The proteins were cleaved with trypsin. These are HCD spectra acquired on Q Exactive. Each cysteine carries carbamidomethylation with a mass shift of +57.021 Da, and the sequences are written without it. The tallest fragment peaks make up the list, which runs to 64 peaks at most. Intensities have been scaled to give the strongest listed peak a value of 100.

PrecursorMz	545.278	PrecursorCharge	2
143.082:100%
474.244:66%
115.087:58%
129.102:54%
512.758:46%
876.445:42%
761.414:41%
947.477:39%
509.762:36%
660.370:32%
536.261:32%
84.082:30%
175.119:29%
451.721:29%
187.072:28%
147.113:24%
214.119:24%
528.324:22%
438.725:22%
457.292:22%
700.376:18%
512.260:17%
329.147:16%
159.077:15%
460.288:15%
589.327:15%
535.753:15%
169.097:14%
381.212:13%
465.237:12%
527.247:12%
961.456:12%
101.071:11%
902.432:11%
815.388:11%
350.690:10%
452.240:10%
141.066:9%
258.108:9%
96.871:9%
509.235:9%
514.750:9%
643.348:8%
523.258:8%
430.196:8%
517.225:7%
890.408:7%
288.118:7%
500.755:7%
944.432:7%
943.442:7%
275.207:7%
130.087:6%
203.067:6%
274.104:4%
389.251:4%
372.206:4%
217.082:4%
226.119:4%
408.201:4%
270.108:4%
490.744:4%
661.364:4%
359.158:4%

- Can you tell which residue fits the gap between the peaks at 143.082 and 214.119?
  For a gap of 71.037, the match is alanine (A), with residue mass 71.037.

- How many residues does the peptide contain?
  A total of 11 residues.

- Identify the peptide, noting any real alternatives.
  AAADTAEANKK (fairly confident, 90%)

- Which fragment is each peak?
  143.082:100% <b2>
474.244:66% <y9 2+>
115.087:58% <a2>
129.102:54% <y1-H2O>
512.758:46% <n/a>
876.445:42% <y8>
761.414:41% <y7>
947.477:39% <y9>
509.762:36% <y10 2+>
660.370:32% <y6>
536.261:32% <n/a>
84.082:30% <imm(K-NH3)>
175.119:29% <n/a>
451.721:29% <n/a>
187.072:28% <AD internal>
147.113:24% <y1>
214.119:24% <b3>
528.324:22% <n/a>
438.725:22% <y8 2+>
457.292:22% <n/a>
700.376:18% <n/a>
512.260:17% <n/a>
329.147:16% <b4>
159.077:15% <AD-CO internal>
460.288:15% <y4>
589.327:15% <y5>
535.753:15% <n/a>
169.097:14% <n/a>
381.212:13% <y7 2+>
465.237:12% <y9-H2O 2+>
527.247:12% <n/a>
961.456:12% <n/a>
101.071:11% <n/a>
902.432:11% <n/a>
815.388:11% <n/a>
350.690:10% <n/a>
452.240:10% <n/a>
141.066:9% <n/a>
258.108:9% <AAD internal>
96.871:9% <n/a>
509.235:9% <n/a>
514.750:9% <n/a>
643.348:8% <y6-NH3>
523.258:8% <n/a>
430.196:8% <b5>
517.225:7% <n/a>
890.408:7% <n/a>
288.118:7% <ADT internal>
500.755:7% <y10-H2O 2+>
944.432:7% <n/a>
943.442:7% <b10>
275.207:7% <y2>
130.087:6% <y1-NH3>
203.067:6% <n/a>
274.104:4% <n/a>
389.251:4% <y3>
372.206:4% <y7-H2O 2+>
217.082:4% <DT internal>
226.119:4% <n/a>
408.201:4% <n/a>
270.108:4% <ADT-H2O internal>
490.744:4% <n/a>
661.364:4% <n/a>
359.158:4% <AADT internal>

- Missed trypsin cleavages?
  After K10; 1 in total.

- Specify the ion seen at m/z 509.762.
  m/z 509.762: y10 2+, the last 10 residues (AADTAEANKK), charge 2+.

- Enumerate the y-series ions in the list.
  y1, y2, y3, y4, y5, y6, y7, y8, y9 and y10.